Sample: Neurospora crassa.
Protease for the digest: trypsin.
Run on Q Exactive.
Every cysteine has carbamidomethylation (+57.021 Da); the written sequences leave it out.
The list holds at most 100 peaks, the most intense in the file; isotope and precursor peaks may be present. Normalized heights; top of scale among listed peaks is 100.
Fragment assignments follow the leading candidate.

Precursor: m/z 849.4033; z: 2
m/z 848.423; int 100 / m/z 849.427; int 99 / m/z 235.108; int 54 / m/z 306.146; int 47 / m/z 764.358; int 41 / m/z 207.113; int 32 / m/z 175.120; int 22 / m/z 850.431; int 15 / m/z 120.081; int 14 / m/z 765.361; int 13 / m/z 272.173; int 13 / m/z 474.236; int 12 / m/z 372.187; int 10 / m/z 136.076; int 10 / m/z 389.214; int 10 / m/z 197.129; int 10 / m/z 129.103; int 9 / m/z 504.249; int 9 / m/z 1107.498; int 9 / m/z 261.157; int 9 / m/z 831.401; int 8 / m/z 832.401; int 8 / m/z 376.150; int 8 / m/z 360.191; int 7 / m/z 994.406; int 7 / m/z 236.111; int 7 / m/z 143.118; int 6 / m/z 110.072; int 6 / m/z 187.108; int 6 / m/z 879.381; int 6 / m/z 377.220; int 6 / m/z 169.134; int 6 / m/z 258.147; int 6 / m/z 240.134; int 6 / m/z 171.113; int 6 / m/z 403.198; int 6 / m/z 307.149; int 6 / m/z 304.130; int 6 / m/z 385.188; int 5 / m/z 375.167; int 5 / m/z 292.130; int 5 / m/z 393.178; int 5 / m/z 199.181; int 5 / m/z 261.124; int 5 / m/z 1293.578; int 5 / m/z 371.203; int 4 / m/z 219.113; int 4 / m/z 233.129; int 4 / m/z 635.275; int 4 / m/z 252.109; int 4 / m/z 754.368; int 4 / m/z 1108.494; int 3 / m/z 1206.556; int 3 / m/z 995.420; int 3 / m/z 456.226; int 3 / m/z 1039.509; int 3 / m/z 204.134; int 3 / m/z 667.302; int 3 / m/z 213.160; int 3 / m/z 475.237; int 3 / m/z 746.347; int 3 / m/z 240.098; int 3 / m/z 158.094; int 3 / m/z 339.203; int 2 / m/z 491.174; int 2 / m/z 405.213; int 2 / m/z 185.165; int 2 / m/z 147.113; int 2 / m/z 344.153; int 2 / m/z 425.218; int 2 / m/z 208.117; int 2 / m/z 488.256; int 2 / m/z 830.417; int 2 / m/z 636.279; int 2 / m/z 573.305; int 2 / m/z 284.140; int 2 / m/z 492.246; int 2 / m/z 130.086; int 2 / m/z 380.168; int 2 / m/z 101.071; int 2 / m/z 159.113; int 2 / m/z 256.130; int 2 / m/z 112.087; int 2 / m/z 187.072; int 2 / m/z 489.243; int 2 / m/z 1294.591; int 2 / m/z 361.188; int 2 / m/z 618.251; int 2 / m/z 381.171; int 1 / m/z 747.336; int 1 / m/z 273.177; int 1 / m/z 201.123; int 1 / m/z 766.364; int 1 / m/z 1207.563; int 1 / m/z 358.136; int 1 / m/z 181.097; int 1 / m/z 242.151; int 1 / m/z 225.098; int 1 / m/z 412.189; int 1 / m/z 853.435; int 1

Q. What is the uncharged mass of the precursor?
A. A neutral mass of 1696.792 Da follows from (m/z − 1.00728) × 2.

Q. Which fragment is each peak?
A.
- 101.071: imm Q
- 120.081: imm F
- 129.103: y1-H2O
- 130.086: y1-NH3
- 136.076: imm Y
- 143.118: int. AV-CO
- 147.113: y1
- 171.113: int. AV
- 185.165: int. VI-CO
- 187.108: y2-NH3
- 204.134: y2
- 207.113: a2
- 208.117: a2 iso1
- 213.160: int. VI
- 219.113: int. FA
- 233.129: int. PY-CO
- 235.108: b2
- 236.111: b2 iso1
- 240.134: int. AVS-H2O
- 258.147: int. AVS
- 261.124: int. PY
- 261.157: y3
- 306.146: b3
- 307.149: b3 iso1
- 358.136: int. DQGG
- 371.203: y4-H2O
- 372.187: y4-NH3
- 376.150: int. DPY
- 377.220: a4
- 389.214: y4
- 405.213: b4
- 474.236: b5-H2O
- 475.237: b5-H2O iso1
- 491.174: int. DDPY
- 492.246: b5
- 504.249: y5
- 573.305: b6-H2O
- 618.251: int. PYDQGG
- 667.302: y6
- 746.347: y7-H2O
- 747.336: y7-NH3
- 764.358: y7
- 765.361: y7 iso1
- 766.364: y7 iso2
- 879.381: y8
- 994.406: y9
- 1107.498: y10
- 1108.494: y10 iso1
- 1206.556: y11
- 1207.563: y11 iso1
- 1293.578: y12
- 1294.591: y12 iso1

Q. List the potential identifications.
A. SFAVSVIDDPYDQGGK, probability 99%

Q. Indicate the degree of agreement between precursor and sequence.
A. Referenced to the computed m/z of 849.4045, the error is -1.4 ppm.

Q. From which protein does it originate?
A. Translation initiation factor eIF2B subunit delta (NCU01468, Q7RXW3), residues 305 to 320.

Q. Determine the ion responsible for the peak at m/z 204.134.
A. m/z 204.134 is identified as y2, representing the last 2 residues (GK), charge 1+.